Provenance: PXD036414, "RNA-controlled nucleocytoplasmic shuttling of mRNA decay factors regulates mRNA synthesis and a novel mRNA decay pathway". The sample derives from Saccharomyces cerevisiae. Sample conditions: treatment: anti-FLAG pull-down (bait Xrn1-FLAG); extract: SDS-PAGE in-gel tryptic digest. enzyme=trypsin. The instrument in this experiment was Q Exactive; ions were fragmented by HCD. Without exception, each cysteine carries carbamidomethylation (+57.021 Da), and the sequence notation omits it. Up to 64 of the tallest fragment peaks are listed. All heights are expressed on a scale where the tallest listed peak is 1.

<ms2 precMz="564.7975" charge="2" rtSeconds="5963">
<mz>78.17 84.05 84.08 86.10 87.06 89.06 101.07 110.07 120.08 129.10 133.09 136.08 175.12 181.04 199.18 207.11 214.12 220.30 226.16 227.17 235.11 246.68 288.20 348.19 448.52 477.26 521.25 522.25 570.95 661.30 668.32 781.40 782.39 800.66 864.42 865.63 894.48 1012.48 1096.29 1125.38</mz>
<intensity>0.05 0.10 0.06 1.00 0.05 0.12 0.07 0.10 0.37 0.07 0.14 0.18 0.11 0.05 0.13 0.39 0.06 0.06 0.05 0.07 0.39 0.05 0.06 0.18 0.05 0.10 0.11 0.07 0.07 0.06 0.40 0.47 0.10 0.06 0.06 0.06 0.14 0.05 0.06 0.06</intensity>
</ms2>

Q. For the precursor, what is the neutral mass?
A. 1127.580 Da. Working: subtract the proton mass 1.00728 from the m/z, then multiply by 2.

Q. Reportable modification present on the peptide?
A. No reportable modification.

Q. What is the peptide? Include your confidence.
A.
* SFIIFSCVR: 0.99

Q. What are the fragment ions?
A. {"86.10": "imm L/I", "120.08": "imm F", "175.12": "y1", "199.18": "int. II-CO", "207.11": "a2", "227.17": "int. II", "235.11": "b2", "348.19": "b3", "521.25": "y4", "668.32": "y5", "781.40": "y6", "894.48": "y7"}

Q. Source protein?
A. Putative ATP-dependent RNA helicase ECM32 (ECM32, P32644), residues 1050 to 1058.

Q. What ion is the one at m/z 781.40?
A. The peak at m/z 781.40 is the ion y6, which here means the last 6 residues (IFSCVR), charge 1+.